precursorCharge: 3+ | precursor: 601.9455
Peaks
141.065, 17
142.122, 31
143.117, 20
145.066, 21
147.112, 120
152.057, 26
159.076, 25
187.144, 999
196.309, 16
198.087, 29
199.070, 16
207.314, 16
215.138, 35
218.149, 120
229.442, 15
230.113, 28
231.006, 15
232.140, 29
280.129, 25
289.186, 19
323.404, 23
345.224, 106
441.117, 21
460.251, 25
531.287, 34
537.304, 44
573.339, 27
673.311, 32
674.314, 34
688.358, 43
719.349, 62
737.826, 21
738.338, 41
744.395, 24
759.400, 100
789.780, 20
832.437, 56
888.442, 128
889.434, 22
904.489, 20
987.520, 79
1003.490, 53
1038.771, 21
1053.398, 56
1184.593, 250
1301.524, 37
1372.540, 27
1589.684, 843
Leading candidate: TIDENRYEMDTFAAK - almost certain, 99%
Modified residues: none | Molecular formula: C77H118N20O28S | Calculated mass: 1802.8145 Da | Error: +0.1 ppm | Explained intensity: 58% | Bonds covered: 7 of 14 | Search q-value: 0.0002 | Protein match: Structural maintenance of chromosomes protein 3 (smc-3, B2FDA8) | Protein positions: 441-455 | Measured neutral mass: 1802.815 Da
Interpreted peaks:
* 147.112 = y1
* 187.144 = a2
* 215.138 = b2
* 218.149 = y2
* 289.186 = y3
* 537.304 = y5
* 673.311 = y11++
* 737.826 = y12++
* 1589.684 = y13

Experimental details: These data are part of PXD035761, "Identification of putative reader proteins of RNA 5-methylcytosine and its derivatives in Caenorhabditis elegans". organism=Caenorhabditis elegans. The sample: material: whole worm lysate, RNA bait pulldown; time: gravid adult; medium: NGM plates with E. coli HB101. Enzymatic digestion was performed using trypsin. Which instrument? Q Exactive. Fragment peaks have been charge-reduced to 1+ wherever their charge could be determined.